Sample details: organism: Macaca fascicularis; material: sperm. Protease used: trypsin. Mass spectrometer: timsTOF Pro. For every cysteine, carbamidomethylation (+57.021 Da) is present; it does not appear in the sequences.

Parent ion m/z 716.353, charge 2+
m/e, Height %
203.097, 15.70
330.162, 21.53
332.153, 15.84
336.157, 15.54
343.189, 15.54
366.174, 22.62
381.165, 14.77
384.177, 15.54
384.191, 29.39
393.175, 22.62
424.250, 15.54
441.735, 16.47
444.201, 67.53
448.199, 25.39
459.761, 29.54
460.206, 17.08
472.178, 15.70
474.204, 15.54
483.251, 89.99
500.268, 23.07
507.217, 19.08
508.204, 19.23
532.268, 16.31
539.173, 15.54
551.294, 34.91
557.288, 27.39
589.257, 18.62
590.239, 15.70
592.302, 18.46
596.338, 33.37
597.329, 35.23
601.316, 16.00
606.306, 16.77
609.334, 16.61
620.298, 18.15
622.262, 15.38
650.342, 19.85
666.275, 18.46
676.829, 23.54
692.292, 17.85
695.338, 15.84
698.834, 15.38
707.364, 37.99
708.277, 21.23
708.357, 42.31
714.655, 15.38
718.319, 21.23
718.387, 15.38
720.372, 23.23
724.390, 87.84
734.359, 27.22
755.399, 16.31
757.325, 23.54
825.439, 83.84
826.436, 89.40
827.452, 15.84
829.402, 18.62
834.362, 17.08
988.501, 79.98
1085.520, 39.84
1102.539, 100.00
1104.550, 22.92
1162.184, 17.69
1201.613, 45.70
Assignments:
330.16	b(3)
366.17	y(3)-H2O
384.19	y(3)
393.18	int YTQ
444.20	b(4)
483.25	y(4)
507.22	int NYTQ
589.26	b(5)-H2O
590.24	b(5)-NH3
592.30	y(10)-H2O++
596.34	y(5)
601.32	y(10)++
707.36	y(6)-NH3
724.39	y(6)
825.44	y(7)
826.44	y(7) iso1
988.50	y(8)
1085.52	y(9)-NH3
1102.54	y(9)
1201.61	y(10)
Suggested sequence: TEVNYTQLVDLH
Chance of being right: 0.99
Other contenders: none close
Molecular formula: C63H98N16O22 | Theoretical neutral mass: 1430.7042 Da | Matched intensity: 52% | Specificity: one end was not made by the enzyme | Order taken from the database: T1-E2, D10-H12